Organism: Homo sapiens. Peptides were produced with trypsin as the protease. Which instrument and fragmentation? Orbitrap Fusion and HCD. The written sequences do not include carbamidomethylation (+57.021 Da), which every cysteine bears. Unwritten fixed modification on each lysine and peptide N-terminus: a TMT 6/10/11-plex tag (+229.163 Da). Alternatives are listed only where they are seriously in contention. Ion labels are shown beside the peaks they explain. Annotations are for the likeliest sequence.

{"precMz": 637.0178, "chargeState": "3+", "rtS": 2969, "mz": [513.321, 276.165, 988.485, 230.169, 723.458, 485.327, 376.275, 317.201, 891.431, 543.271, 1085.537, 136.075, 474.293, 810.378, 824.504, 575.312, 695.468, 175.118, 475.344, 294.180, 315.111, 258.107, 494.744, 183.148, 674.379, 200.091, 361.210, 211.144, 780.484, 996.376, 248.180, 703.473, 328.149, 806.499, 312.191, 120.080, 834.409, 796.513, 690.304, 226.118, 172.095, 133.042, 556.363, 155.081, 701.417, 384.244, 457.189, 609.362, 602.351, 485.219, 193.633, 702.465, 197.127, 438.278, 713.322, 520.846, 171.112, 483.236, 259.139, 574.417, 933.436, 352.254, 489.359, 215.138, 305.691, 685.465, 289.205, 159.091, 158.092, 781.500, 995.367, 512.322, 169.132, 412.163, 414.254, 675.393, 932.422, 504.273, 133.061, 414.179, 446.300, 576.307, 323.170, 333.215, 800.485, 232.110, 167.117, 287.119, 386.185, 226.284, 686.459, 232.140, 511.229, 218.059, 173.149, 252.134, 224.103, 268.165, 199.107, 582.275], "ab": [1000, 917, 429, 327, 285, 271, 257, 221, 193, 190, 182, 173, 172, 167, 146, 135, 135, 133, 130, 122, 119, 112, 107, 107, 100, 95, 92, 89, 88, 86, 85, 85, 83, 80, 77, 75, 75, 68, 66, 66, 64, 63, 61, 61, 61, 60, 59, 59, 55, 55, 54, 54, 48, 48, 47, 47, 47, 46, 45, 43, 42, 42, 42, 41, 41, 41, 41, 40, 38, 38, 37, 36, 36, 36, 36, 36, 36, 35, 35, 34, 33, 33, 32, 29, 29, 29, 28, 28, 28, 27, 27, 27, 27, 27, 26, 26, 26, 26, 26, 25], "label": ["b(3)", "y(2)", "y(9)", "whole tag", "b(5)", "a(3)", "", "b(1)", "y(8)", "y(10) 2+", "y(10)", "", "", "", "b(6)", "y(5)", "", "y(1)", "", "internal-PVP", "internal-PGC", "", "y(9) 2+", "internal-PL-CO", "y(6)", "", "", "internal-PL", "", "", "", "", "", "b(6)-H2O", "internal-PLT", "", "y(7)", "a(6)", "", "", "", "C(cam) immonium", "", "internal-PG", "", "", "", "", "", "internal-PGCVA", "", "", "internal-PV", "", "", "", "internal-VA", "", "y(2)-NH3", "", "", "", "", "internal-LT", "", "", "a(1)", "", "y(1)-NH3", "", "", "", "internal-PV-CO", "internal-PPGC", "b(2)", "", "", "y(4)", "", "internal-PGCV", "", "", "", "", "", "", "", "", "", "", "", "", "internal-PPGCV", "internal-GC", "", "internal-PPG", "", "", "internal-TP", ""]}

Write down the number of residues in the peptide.
Number of residues: 16.

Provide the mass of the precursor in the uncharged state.
By the relation M = (m/z − 1.00728) × 3, M is 1908.032 Da.

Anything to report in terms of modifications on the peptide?
Negative.

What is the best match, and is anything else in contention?
SPVPLTPPGCVALDTR [confident]

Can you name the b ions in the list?
b1, b2, b3, b5 and b6.

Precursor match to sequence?
That is an error of -1.4 ppm, since the calculated m/z is 637.0187.

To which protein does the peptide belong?
Mpv17-like protein 2 (MPV17L2, Q567V2), residues 189 to 204.

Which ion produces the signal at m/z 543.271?
Peak at m/z 543.271, assigned y(10) 2+: the last 10 residues (PPGCVALDTR), charge 2+.